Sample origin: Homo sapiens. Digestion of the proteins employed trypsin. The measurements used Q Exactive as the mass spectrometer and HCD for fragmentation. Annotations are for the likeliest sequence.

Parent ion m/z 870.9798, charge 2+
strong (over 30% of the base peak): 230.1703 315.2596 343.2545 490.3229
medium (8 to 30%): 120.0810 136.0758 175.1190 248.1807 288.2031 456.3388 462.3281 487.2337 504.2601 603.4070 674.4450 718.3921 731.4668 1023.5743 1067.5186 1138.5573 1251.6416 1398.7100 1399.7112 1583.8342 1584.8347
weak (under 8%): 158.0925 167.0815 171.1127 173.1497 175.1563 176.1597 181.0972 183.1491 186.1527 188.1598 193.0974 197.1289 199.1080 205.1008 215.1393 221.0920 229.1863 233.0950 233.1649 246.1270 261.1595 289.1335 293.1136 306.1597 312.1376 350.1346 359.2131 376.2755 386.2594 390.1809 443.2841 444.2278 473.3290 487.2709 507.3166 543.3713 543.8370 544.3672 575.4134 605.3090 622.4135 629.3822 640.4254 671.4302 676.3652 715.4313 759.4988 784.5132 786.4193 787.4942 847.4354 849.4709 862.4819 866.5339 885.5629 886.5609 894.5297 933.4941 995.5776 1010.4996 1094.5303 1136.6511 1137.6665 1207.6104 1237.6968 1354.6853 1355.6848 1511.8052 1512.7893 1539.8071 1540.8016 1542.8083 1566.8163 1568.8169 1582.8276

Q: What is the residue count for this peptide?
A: Number of residues: 13.

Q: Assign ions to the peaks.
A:
175.1190,y_1 +R
306.1597,y_2 +M
504.2601,y_4 +PT
605.3090,y_5 +T
718.3921,y_6 +L
847.4354,y_7 +E
1010.4996,y_8 +Y
1067.5186,y_9 +G
1138.5573,y_10 +A
1251.6416,y_11 +L
1398.7100,y_12 +F
343.2545,b_1 +(+229.16)-L
490.3229,b_2 +F
603.4070,b_3 +L
674.4450,b_4 +A
731.4668,b_5 +G
894.5297,b_6 +Y
1023.5743,b_7 +E
1136.6511,b_8 +L
1237.6968,b_9 +T
158.0925,y_1-NH3
289.1335,y_2-NH3
390.1809,y_3-NH3
487.2337,y_4-NH3
315.2596,a_1
462.3281,a_2
575.4134,a_3
866.5339,a_6
995.5776,a_7
171.1127,int. TP-CO
181.0972,int. TP-H2O
193.0974,int. GY-CO
197.1289,int. LT-H2O
199.1080,int. TP
205.1008,int. TM-CO
215.1393,int. LT
221.0920,int. GY
233.0950,int. TM
233.1649,int. FL-CO
261.1595,int. FL
293.1136,int. YE
350.1346,int. GYE
120.0810,imm F
136.0758,imm Y
230.1703,intact tag
1399.7112,y_12 isotope

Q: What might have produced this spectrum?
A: {"(+229.16)-LFLAGYELTPTMR": "99%"}

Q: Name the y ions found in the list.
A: y1, y2, y4, y5, y6, y7, y8, y9, y10, y11 and y12.

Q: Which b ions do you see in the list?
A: b1, b2, b3, b4, b5, b6, b7, b8 and b9.

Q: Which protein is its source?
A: Vacuolar protein sorting-associated protein 26B (VPS26B, Q4G0F5), residues 248 to 260.